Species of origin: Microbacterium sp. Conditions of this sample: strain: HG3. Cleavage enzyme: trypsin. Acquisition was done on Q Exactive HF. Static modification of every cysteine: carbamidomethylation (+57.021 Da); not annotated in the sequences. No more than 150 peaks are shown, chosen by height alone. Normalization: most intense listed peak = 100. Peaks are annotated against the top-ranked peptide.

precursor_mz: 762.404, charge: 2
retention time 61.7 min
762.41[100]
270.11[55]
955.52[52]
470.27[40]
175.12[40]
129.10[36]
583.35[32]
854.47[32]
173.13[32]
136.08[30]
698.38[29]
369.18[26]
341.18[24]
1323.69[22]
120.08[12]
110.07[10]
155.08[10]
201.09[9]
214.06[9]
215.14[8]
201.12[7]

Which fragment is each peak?
* 175.12 = y1 +R
* 470.27 = y4 +PPT
* 583.35 = y5 +L
* 698.38 = y6 +D
* 854.47 = y8 +GV
* 955.52 = y9 +T
* 1323.69 = y13
* 201.12 = b2 +SL
* 173.13 = a2
* 762.41 = parent^2+
* 155.08 = internal PG
* 270.11 = internal PGD
* 369.18 = internal PGDV

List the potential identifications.
SLPGDVTGVDLPPTR (confidence 98%)

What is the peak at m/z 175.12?
That peak, m/z 175.12, is y1: the last residue (R), charge 1+.